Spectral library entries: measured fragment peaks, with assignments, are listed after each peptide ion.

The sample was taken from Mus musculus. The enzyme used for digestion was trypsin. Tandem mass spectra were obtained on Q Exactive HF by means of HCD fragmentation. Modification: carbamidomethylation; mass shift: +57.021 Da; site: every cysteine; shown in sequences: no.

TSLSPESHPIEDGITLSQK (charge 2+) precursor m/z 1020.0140
120.080 6
129.102 34 y(1)-18
130.085 14 y(1)-17
136.075 5
147.112 31 y(1)
173.128 4 SL-28 internal
175.119 22
189.086 16 b(2)
201.122 16 SL internal
216.097 7 SQ internal
225.096 5 SH internal
227.101 6 PE internal
239.148 5
240.133 12
257.160 15 y(2)-18
258.143 25 y(2)-17
274.184 6
275.170 14 y(2)
284.160 31 b(3)-18
302.170 12 b(3)
304.967 9
314.133 16 SPE internal
327.167 6
362.203 54 y(3)
371.191 14 b(4)-18
389.201 18 b(4)
423.198 7
433.181 13
451.192 16 PESH internal
475.286 19 y(4)
527.352 7
576.332 33 y(5)
702.326 4 b(7)
706.370 6
708.357 5
712.866 5 y(13)^2
746.444 21 y(7)
747.437 7
793.379 5
803.370 6
811.387 20 a(8)
821.378 36 b(8)-18
825.914 35 y(15)^2
839.386 35 b(8)
861.474 10
869.431 16 y(16)^2
904.484 18
977.523 5
990.504 13 y(9)
1001.520 5
1002.497 14
1011.006 13 precursor-18^2
1011.490 6
1158.532 5
1195.636 6
1200.642 100 y(11)
1293.599 16 b(12)
1337.699 18 y(12)
1350.616 5 b(13)
1424.724 7 y(13)
1463.684 19 b(14)
1564.737 7 b(15)
1650.828 19 y(15)
1677.808 7
Match confidence: 0.99